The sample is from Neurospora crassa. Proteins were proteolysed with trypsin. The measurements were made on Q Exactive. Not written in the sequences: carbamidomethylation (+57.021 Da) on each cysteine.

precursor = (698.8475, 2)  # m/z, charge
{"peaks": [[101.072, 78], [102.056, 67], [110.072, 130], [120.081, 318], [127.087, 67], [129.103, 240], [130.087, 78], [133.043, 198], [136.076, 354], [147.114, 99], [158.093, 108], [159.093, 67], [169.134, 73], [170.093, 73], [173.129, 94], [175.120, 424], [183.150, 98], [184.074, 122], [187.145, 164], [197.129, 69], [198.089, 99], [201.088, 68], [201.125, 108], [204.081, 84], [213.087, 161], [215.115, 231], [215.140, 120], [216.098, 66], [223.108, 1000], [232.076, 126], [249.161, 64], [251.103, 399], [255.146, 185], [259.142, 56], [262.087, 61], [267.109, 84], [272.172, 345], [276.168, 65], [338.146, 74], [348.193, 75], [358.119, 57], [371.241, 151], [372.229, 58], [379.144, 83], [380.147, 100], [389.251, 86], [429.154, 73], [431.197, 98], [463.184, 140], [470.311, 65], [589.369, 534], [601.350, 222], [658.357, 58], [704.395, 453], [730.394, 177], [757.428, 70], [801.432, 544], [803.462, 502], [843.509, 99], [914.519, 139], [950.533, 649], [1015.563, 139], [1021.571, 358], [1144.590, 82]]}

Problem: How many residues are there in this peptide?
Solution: 13 residues long.

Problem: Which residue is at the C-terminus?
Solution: R (arginine).

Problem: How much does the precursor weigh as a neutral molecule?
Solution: 1395.680 Da, from (m/z − 1.00728) × 2.

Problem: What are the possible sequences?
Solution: GGTCAFVDSILTR (very strong)

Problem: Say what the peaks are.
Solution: 175.120 y(1), 276.168 y(2), 389.251 y(3), 589.369 y(5), 704.395 y(6), 803.462 y(7), 950.533 y(8), 1021.571 y(9), 216.098 b(3), 158.093 y(1)-NH3, 259.142 y(2)-NH3, 371.241 y(3)-H2O, 372.229 y(3)-NH3, 198.089 b(3)-H2O, 358.119 b(4)-H2O, 429.154 b(5)-H2O, 379.144 internal CAF, 120.081 F immonium, 133.043 C(cam) immonium

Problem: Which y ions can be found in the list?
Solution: y1, y2, y3, y5, y6, y7, y8 and y9.

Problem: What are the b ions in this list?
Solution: b3.

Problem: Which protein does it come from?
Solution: Folylpolyglutamate synthase (met-6, O13492), residues 106 to 118.

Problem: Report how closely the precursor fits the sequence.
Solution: With a calculated m/z of 698.8481, the error comes to -0.9 ppm.